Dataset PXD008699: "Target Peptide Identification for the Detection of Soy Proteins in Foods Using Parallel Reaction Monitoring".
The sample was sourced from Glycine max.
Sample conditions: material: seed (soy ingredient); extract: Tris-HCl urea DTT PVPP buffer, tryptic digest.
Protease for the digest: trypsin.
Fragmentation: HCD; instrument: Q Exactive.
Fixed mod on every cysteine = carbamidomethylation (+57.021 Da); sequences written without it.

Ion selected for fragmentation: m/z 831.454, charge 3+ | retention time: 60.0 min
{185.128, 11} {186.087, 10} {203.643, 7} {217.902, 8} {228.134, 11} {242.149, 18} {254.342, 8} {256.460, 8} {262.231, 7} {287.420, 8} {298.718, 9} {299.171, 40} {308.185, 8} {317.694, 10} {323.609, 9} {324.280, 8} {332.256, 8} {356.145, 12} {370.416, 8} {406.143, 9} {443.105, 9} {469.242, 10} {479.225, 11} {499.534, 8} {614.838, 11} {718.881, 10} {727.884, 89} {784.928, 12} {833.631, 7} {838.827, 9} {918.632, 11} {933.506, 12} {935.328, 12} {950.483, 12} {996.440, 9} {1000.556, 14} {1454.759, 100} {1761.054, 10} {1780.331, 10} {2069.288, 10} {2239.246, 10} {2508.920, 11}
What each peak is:
| m/z | ion |
|---|---|
| 1454.759 | y12 |
| 727.884 | y12(2+) |
| 242.149 | b3 |
| 718.881 | y12-H2O(2+) |
Sequence: AAVNQLLEKASSIYSQKMLLER (prob. 0.60); else something else (prob. 0.40)
Observed mass: 2491.340 Da